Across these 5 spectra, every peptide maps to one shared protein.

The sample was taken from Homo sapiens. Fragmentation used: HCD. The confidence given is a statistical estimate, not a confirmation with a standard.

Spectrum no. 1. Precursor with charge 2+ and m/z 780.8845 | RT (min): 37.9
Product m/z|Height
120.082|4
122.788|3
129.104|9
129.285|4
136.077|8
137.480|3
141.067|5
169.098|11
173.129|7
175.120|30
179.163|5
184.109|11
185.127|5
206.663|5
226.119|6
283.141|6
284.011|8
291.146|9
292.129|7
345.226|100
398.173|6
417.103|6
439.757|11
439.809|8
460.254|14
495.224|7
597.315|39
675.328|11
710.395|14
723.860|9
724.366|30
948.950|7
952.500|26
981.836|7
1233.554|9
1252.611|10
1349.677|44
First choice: NPPANDNQLHDGLR (99%)
Explained peaks: int(PA) (169.098); y_1 (175.120); a_2 (184.109); int(PAN) (283.141); b_3-H2O (291.146); b_3-NH3 (292.129); y_3 (345.226); y_4 (460.254); int(PPAND) (495.224); y_5 (597.315); y_12++ (675.328); y_6 (710.395); y_13++ (723.860); y_8 (952.500); y_11 (1252.611); y_12 (1349.677)

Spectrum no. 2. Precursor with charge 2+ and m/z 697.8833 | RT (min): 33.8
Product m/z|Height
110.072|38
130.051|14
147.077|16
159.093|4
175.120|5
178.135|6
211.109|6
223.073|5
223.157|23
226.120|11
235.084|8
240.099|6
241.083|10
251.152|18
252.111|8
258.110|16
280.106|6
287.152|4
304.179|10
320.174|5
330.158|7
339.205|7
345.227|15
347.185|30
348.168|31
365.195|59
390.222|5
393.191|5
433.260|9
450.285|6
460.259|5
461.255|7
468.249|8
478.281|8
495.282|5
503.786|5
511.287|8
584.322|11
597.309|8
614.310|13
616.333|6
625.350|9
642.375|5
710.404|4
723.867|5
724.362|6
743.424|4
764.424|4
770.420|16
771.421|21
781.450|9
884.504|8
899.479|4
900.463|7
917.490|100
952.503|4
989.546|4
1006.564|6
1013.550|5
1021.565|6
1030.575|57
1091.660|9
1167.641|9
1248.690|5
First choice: LNHIFRPQIEQ (99%)
Explained peaks: imm(H) (110.072); y_1-NH3 (130.051); y_1 (147.077); b_2-NH3 (211.109); int(HI-CO) (223.157); int(PQ) (226.120); int(HI) (251.152); int(NH) (252.111); y_2-H2O (258.110); int(FR) (304.179); int(PQI) (339.205); b_3-H2O (347.185); b_3-NH3 (348.168); b_3 (365.195); a_4 (450.285); b_4-NH3 (461.255); int(PQIE) (468.249); b_4 (478.281); b_8++ (503.786); y_9++ (584.322); b_10-NH3++ (616.333); b_5 (625.350); b_6-NH3 (764.424); y_6 (770.420); b_6 (781.450); y_7-H2O (899.479); y_7-NH3 (900.463); y_7 (917.490); b_8-NH3 (989.546); b_8 (1006.564); y_8-NH3 (1013.550); y_8 (1030.575); y_9 (1167.641); b_10 (1248.690)

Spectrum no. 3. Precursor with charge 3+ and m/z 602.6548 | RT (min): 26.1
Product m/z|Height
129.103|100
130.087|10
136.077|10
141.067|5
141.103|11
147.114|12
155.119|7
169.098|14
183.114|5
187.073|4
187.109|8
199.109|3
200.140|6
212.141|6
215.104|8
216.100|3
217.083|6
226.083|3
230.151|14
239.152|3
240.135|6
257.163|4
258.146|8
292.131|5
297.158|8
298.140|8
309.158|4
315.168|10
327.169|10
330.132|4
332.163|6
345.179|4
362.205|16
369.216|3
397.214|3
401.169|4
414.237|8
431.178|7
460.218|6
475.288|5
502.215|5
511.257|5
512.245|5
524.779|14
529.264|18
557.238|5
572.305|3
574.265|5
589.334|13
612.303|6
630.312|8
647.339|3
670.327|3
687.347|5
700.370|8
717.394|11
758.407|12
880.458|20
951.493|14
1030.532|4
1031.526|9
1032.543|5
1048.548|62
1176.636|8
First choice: KADVDTKPAYQNLSQK (99%)
Explained peaks: y_1-H2O (129.103); y_1-NH3 (130.087); imm(Y) (136.077); int(PA-CO) (141.103); y_1 (147.114); int(PA) (169.098); b_2-NH3 (183.114); int(AD) (187.073); int(DV-CO) (187.109); b_4-NH3++ (199.109); b_2 (200.140); int(TK-H2O) (212.141); int(DV) (215.104); int(SQ) (216.100); int(DT) (217.083); int(TK) (230.151); y_2-H2O (257.163); y_2-NH3 (258.146); int(YQ) (292.131); b_3-H2O (297.158); b_3-NH3 (298.140); b_3 (315.168); int(DVD) (330.132); int(PAY) (332.163); y_3-NH3 (345.179); y_3 (362.205); b_4-NH3 (397.214); int(ADVD) (401.169); b_4 (414.237); int(DVDT) (431.178); int(PAYQ) (460.218); y_4 (475.288); b_5-H2O (511.257); y_9++ (524.779); b_5 (529.264); y_5-NH3 (572.305); int(PAYQN) (574.265); y_5 (589.334); b_6-H2O (612.303); b_6 (630.312); int(PAYQNL) (687.347); y_6-NH3 (700.370); y_6 (717.394); b_7 (758.407); y_7 (880.458); y_8 (951.493); y_9-H2O (1030.532); y_9-NH3 (1031.526); y_9 (1048.548); y_10 (1176.636)

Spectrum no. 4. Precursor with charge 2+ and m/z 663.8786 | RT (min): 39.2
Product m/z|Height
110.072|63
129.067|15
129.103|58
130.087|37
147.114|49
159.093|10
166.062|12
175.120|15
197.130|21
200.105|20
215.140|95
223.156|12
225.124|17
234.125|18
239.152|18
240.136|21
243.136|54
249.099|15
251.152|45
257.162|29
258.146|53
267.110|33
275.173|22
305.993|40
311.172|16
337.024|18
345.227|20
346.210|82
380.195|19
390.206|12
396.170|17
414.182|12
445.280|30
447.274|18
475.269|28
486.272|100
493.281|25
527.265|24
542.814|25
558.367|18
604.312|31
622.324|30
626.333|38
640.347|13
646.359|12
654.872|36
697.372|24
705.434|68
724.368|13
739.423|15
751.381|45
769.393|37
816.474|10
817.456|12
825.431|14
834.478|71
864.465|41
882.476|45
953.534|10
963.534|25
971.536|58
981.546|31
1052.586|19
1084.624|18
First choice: Q(+0.98)IIHEFLVAQK (99%)
Explained peaks: imm(H) (110.072); y_1-H2O (129.103); y_1-NH3 (130.087); y_1 (147.114); int(AQ) (200.105); a_2 (215.140); int(IH-CO) (223.156); b_2-H2O (225.124); b_2 (243.136); int(HE-H2O) (249.099); int(IH) (251.152); y_2-H2O (257.162); y_2-NH3 (258.146); int(HE) (267.110); y_2 (275.173); y_3 (346.210); int(IHE) (380.195); int(EFL) (390.206); int(HEF-H2O) (396.170); int(HEF) (414.182); y_4 (445.280); b_4-H2O (475.269); y_8++ (486.272); b_4 (493.281); int(IHEF) (527.265); y_9++ (542.814); y_5 (558.367); b_5-H2O (604.312); b_5 (622.324); parent-H2O++ (654.872); y_6 (705.434); b_6-H2O (751.381); b_6 (769.393); y_7-H2O (816.474); y_7-NH3 (817.456); y_7 (834.478); b_7-H2O (864.465); b_7 (882.476); y_8-H2O (953.534); b_8-H2O (963.534); y_8 (971.536); b_8 (981.546); b_9 (1052.586); y_9 (1084.624)

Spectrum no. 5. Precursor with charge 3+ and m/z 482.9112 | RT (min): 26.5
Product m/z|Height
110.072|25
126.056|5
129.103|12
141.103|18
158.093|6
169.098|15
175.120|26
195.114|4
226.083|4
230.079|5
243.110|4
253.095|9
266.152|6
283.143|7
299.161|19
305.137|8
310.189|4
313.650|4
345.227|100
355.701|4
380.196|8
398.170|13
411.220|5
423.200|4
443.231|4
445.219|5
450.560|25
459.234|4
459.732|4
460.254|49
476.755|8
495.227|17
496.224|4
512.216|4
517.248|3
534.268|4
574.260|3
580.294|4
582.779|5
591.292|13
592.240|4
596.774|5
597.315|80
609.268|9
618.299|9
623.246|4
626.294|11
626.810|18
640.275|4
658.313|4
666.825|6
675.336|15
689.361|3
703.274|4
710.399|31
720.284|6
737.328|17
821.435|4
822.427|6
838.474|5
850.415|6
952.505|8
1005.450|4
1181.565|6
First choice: PPANDNQLHDGLR (99%)
Explained peaks: imm(H) (110.072); int(PA-CO) (141.103); y_1-NH3 (158.093); int(PA) (169.098); y_1 (175.120); b_2 (195.114); int(ND) (230.079); int(NQ) (243.110); int(HD) (253.095); b_3 (266.152); int(PAN) (283.143); y_5++ (299.161); y_3 (345.227); y_6++ (355.701); b_4 (380.196); int(PAND) (398.170); y_7-NH3++ (411.220); int(LHDG) (423.200); y_4-NH3 (443.231); y_12+++ (450.560); y_4 (460.254); y_8++ (476.755); b_5 (495.227); int(PANDN) (512.216); y_9++ (534.268); y_5-NH3 (580.294); y_10-NH3++ (582.779); y_10++ (591.292); b_6-NH3 (592.240); y_5 (597.315); b_6 (609.268); y_11-NH3++ (618.299); y_11++ (626.810); int(PANDNQ) (640.275); y_12-NH3++ (666.825); y_12++ (675.336); y_6 (710.399); b_7 (737.328); y_7-NH3 (821.435); b_8 (850.415); y_8 (952.505); y_10 (1181.565)

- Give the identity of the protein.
  Biorientation of chromosomes in cell division protein 1-like 2 (BOD1L2, Q8IYS8).

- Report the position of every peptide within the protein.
  KADVDTKPAYQNLSQK (60-75), NPPANDNQLHDGLR (90-103), PPANDNQLHDGLR (91-103), LNHIFRPQIEQ (128-138), QIIHEFLVAQK (138-148).

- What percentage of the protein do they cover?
  51 of 172 residues (30%).